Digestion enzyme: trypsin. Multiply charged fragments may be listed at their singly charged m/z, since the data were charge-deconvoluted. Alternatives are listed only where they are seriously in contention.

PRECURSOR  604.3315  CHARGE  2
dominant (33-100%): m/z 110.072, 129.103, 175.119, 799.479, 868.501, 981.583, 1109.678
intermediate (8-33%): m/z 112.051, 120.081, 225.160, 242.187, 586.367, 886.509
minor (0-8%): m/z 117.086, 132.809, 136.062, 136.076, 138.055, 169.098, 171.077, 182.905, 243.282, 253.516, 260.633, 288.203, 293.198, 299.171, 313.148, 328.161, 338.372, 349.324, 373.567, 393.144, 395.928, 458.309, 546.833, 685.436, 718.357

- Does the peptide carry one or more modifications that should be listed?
  Yes, it carries phosphorylation on S3.

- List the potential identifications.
  - KLS(ph)NVQAVIR	confident

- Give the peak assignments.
  y(8)-H3PO4+ 868.50; y(9)-H3PO4+ 981.58; y(1)+ 175.12; y(7)+ 799.48; b(2)+ 242.19; y(5)+ 586.37; b(2)-NH3+ 225.16; y(4)+ 458.31; y(6)+ 685.44; y(2)+ 288.20; int VQA 299.17

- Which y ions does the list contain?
  y1, y2, y4, y5, y6 and y7.

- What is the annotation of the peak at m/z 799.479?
  m/z 799.479: y(7)+, the last 7 residues (NVQAVIR), charge 1+.

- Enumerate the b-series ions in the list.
  b2.

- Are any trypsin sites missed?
  Yes, 1: after K1.